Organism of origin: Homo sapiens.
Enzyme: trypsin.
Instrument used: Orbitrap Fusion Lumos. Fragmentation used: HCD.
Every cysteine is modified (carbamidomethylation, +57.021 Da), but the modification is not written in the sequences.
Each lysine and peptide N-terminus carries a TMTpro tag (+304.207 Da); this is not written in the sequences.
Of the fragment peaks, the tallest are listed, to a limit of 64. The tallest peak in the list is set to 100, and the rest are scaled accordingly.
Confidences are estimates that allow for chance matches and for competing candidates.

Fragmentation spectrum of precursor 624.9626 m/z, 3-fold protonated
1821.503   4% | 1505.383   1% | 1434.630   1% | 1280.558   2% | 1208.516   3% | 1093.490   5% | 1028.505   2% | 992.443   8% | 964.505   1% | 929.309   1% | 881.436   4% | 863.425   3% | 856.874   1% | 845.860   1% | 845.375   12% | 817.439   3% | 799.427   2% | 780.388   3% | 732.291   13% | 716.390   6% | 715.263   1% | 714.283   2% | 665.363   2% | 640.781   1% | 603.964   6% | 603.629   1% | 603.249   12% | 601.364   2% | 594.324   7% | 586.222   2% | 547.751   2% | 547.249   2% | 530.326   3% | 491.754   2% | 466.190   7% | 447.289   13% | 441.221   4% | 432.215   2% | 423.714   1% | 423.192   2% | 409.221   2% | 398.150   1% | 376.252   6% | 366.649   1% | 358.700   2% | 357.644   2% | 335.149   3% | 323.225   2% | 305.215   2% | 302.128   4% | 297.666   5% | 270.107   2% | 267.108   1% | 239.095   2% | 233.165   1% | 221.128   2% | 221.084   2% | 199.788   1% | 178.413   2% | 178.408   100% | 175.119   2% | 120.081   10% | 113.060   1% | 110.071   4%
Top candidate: AAM[Oxidation]ADTFLEHMCR (confidence 99%)
Calculated mass: 1871.8653 Da
Precursor neutral mass: 1871.866 Da
Termini: one end was not made by the enzyme
Residues the ladder does not order: none
Annotation: 110.071 H immonium, 120.081 F immonium, 175.119 y1, 267.108 int(EH), 302.128 y4 2+, 305.215 tag ion, 335.149 y2, 357.644 y5-H2O 2+, 366.649 y5 2+, 376.252 b1, 398.150 int(EHM), 423.192 y6 2+, 447.289 b2, 466.190 y3, 530.326 b3-CH4SO, 547.249 y8 2+, 547.751 y8 2+ isotope, 586.222 y4-NH3, 594.324 b3, 601.364 b4-CH4SO, 603.249 y4, 603.629 prec-CH4SO 3+, 665.363 b4, 714.283 y5-H2O, 715.263 y5-NH3, 716.390 b5-CH4SO, 732.291 y5, 780.388 b5, 817.439 b6-CH4SO, 845.375 y6, 863.425 b6-H2O, 881.436 b6, 964.505 b7-CH4SO, 992.443 y7, 1028.505 b7, 1093.490 y8, 1208.516 y9